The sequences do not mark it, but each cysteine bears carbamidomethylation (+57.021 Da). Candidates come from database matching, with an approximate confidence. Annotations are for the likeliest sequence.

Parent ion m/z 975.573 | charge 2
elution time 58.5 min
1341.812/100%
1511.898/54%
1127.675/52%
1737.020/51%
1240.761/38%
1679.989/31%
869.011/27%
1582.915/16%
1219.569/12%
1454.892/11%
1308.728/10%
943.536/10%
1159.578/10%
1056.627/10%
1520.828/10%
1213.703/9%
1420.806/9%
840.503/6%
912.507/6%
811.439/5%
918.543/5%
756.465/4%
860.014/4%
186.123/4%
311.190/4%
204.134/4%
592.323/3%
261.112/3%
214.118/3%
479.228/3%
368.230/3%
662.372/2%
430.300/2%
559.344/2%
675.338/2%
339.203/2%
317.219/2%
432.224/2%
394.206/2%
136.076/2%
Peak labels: y2 +GK 204.134, y3 +I 317.219, y4 +L 430.300, y9 1056.627, y10 +A 1127.675, y11 +I 1240.761, y12 +T 1341.812, y13 +L 1454.892, y14 +G 1511.898, y14(2+) 756.465, y16 +PA 1679.989, y16(2+) 840.503, y17 +G 1737.020, y17(2+) 869.011, y18(2+) +V 918.543, b2 +NV 214.118, b15 1520.828, y17-18(2+) 860.014, b6-17 479.228, a2 186.123, int(PAGL) 339.203
Peptide matches: {"NVGPAGLTIAIIREDLIGK": "very strong, 99%"}
Modified residues: none
Explained intensity: 79%
Bonds covered: 12 of 18
Order not fixed by the main ion series: P4-A5, I11-D15, G18-K19

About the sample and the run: Organism(s): Polytomella sp. SAG 198.80. The sample: strain: SAG 198.80; material: cells; medium: HAP medium with acetate (1 gC/L); time: exponential growth phase. The protease here was trypsin. The mass spectrometer was Q Exactive HF.